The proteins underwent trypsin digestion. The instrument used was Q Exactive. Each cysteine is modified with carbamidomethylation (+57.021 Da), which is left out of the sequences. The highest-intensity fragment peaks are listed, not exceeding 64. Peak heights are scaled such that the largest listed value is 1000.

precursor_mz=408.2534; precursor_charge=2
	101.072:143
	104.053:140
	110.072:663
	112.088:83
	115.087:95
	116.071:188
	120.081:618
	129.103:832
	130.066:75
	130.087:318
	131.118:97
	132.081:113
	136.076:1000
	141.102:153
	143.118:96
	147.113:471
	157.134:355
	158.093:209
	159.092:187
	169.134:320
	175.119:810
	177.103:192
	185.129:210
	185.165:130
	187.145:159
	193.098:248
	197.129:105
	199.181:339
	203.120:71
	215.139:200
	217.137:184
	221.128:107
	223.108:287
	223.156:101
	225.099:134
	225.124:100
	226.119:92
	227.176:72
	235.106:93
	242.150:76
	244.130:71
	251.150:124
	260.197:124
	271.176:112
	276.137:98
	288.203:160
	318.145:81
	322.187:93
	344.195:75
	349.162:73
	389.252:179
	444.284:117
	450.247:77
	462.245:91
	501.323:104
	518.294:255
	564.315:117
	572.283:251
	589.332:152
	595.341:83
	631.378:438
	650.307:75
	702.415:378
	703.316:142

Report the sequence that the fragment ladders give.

Precursor record: m/z 408.2534 | charge 2+ | neutral mass 814.492 Da.

y series, read from the C-terminus, starting from water plus a proton (19.018):
y1 175.119: +156.101 = R
y2 288.203: +113.084 = L/I
y3 389.252: +101.049 = T
y4 518.294: +129.042 = E
y5 631.378: +113.084 = L/I
y6 702.415: +71.037 = A
MH+ minus the last y ion: 113.08 = L/I

The peptide in the match is LALETLR, at 814.491 Da by calculation. The steps do not tell L from I, so the letters chosen there are not shown by the ladders.

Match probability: 0.99
Marked peaks:
immonium R-NH3 112.088
a2 157.134
y1-NH3 158.093
y1 175.119
b2 185.129
y2-NH3 271.176
y2 288.203
y3 389.252
y4 518.294
y5 631.378
y6 702.415